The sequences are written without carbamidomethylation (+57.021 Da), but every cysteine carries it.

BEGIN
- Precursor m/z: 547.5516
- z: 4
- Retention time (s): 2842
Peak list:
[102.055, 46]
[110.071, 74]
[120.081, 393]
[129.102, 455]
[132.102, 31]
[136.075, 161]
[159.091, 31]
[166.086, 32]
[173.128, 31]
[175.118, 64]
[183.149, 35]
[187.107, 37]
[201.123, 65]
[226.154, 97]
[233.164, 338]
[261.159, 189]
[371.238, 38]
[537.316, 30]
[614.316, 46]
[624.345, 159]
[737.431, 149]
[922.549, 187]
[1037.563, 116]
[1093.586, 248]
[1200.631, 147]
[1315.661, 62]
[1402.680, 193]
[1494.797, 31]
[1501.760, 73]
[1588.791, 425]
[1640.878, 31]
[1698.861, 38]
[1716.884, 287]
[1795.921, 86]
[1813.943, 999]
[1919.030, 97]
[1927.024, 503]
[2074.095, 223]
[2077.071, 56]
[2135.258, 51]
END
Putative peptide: LFLPKSVSDYDGKLSSFKR (confidence 99%)
Modified residues: none
Formula: C101H159N25O29
Monoisotopic mass: 2186.1736 Da
Precursor mass error: +1.7 ppm
Intensity explained: 80%
Bond coverage: 15 of 18
Source protein: Protein disulfide-isomerase (P4hb, P09103)
Protein positions: 261-279
Precursor neutral mass: 2186.177 Da
Stretches of unproven order: G12-K13, S16-K18
Peak labels:
y(16)	1813.943
y(17)	1927.024
y(14)	1588.791
imm(F)	120.081
a(2)	233.164
y(15)	1716.884
y(18)	2074.095
y(12)	1402.680
b(2)	261.159
y(8)	922.549
imm(Y)	136.075
y(5)	624.345
y(6)	737.431
y(10)	1200.631
y(9)	1037.563
internal PK	226.154
y(16)-H2O	1795.921
y(13)	1501.760
internal LS	201.123
y(1)	175.118
y(11)	1315.661
internal PKSVSD	614.316
y(15)-H2O	1698.861
internal SV	187.107
internal LS-CO	173.128
y(4)	537.316

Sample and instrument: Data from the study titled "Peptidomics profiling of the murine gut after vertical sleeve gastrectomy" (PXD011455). Species: Mus musculus. Recorded for this sample: extract: 80% acetonitrile supernatant, HLB solid phase extraction, reduced and alkylated peptides. The peptides were not produced by a protease digestion step. Recorded on Q Exactive.